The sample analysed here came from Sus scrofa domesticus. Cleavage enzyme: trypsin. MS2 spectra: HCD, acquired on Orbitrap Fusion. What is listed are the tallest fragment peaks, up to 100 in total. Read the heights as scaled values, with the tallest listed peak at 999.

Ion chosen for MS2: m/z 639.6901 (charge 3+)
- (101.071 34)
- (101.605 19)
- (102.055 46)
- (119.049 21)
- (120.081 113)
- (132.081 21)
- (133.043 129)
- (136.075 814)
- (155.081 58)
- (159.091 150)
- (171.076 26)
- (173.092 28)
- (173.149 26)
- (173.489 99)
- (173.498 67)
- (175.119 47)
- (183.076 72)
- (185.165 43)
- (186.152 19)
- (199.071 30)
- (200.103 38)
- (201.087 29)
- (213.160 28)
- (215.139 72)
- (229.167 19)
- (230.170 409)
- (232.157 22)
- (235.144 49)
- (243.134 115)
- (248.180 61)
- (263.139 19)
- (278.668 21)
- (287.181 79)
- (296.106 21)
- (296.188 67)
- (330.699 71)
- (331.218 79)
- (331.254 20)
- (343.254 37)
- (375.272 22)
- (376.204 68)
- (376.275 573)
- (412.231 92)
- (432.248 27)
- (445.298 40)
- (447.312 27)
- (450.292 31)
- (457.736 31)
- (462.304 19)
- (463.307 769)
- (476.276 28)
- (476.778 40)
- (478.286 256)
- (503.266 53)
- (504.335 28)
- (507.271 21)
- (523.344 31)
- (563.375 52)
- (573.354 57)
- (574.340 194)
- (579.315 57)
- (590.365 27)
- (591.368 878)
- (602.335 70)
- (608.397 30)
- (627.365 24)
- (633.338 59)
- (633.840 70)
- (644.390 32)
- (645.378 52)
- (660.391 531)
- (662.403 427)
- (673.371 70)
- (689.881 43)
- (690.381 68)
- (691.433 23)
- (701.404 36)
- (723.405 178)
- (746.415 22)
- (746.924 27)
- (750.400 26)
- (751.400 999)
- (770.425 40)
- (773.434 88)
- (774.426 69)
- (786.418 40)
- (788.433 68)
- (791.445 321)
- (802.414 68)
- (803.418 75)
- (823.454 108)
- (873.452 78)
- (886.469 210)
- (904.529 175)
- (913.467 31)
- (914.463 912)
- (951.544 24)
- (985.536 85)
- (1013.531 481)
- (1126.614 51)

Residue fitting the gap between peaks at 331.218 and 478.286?
The peaks are 147.068 apart, matching phenylalanine (F) with residue mass 147.068.

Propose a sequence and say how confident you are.
(tmt)-TFLC(cam)YVIEAQSK(tmt)
Assignment confidence: 0.99

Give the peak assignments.
y1 (376.275); y2 (463.307); y2(2+) (232.157); y3(2+) (296.188); y4 (662.403); y5 (791.445); y6 (904.529); b1 (331.218); b2 (478.286); b3 (591.368); b4 (751.400); b5 (914.463); b6 (1013.531); b7 (1126.614); y2-18 (445.298); y3-17 (574.340); y3-18(2+) (287.181); y4-18 (644.390); y4-17 (645.378); y5-18 (773.434); y5-17 (774.426); b3-18 (573.354); a2 (450.292); a3 (563.375); a4 (723.405); a5 (886.469); a6 (985.536); int. EA-28 (173.092); int. EA-18 (183.076); int. VI-28 (185.165); int. AQ (200.103); int. EA (201.087); int. VI (213.160); int. IE-28 (215.139); int. YV-28 (235.144); int. IE (243.134); int. YV (263.139); immonium Q (101.071); immonium E (102.055); immonium F (120.081); immonium C(cam) (133.043); immonium Y (136.075); whole tag (230.170)

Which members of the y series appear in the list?
y1, y2, y3, y4, y5 and y6.

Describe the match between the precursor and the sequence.
The deviation from the calculated m/z of 639.6900 is +0.1 ppm.